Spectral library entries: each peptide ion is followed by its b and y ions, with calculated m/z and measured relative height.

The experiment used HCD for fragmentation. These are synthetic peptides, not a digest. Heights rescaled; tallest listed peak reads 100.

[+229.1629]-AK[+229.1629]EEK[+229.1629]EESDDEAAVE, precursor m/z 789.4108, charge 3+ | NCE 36
148.060 53 y1
247.129 50 y2
301.207 3 b1
394.258 7 b3²⁺
458.779 3 b4²⁺
637.408 7 b5²⁺
701.929 10 b6²⁺
766.450 13 b7²⁺
787.508 3 b3
809.966 3 b8²⁺
867.480 27 b9²⁺
924.993 70 b10²⁺
989.515 73 b11²⁺
1025.033 100 b12²⁺
1060.552 87 b13²⁺
1110.086 3 b14²⁺

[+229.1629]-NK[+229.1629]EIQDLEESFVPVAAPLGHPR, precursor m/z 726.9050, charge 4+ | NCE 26
272.172 2 y2
338.698 12 y6²⁺
374.217 4 y7²⁺
409.735 2 y8²⁺
466.252 4 y4
507.796 60 y10²⁺
536.332 2 b5²⁺
557.330 4 y11²⁺
593.845 6 b6²⁺
650.387 10 b7²⁺
676.389 42 y6
714.909 15 b8²⁺
747.426 15 y7
779.430 15 b9²⁺
818.463 19 y8
822.946 42 b10²⁺
896.480 69 b11²⁺
917.532 6 y9
946.014 100 b12²⁺
1014.584 69 y10
1044.075 2 b14²⁺
1115.112 4 b16²⁺

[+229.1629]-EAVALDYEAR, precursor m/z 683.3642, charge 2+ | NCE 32
175.119 30 y1
246.156 48 y2
359.213 20 b1
375.199 3 y3
430.250 14 b2
529.318 22 b3
538.262 65 y4
600.355 24 b4
653.289 4 y5
713.440 13 b5
766.373 5 y6
828.466 100 b6
837.410 17 y7
936.479 11 y8
991.530 16 b7
1007.516 35 y9
1120.572 38 b8
1191.609 12 b9